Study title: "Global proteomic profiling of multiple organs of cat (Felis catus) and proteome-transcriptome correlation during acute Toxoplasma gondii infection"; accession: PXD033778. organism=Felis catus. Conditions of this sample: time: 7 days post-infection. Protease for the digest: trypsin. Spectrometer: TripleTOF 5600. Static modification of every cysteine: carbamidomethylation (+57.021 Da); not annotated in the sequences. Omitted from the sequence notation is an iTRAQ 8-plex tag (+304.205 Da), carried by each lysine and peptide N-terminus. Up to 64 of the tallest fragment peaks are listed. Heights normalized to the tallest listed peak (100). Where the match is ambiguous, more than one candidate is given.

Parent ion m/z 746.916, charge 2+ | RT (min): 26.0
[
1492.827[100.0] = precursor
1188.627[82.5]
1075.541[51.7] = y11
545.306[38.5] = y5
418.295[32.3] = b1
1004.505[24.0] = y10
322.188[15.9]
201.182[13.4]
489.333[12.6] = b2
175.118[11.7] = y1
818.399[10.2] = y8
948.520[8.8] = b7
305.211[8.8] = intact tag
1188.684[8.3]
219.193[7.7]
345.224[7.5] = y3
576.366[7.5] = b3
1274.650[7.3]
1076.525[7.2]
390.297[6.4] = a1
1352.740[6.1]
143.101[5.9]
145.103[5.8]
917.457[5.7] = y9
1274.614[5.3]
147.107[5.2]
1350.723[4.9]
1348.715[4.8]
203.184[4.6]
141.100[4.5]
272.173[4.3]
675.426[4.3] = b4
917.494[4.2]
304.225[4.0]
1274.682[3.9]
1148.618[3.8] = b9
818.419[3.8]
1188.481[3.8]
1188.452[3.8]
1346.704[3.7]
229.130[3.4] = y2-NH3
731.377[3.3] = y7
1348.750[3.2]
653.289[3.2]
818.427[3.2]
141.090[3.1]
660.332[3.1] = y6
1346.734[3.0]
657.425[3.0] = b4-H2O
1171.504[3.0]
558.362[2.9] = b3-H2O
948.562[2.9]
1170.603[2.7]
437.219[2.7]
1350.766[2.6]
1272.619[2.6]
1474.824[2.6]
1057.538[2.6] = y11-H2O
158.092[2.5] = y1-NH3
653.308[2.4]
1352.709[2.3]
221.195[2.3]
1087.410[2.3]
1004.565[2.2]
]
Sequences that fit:
#1 LASVSADAEVAR	99%
PTMs: only the fixed ones
Calculated monoisotopic mass: 1491.8200 Da
Intensity explained: 57%
Bonds covered: 9 of 11
Protein match: Microtubule-associated protein (MAP2, A0ABI7YUH5)
Position in protein: 986-997
Order not shown by the fragments: A8-E9, V10-A11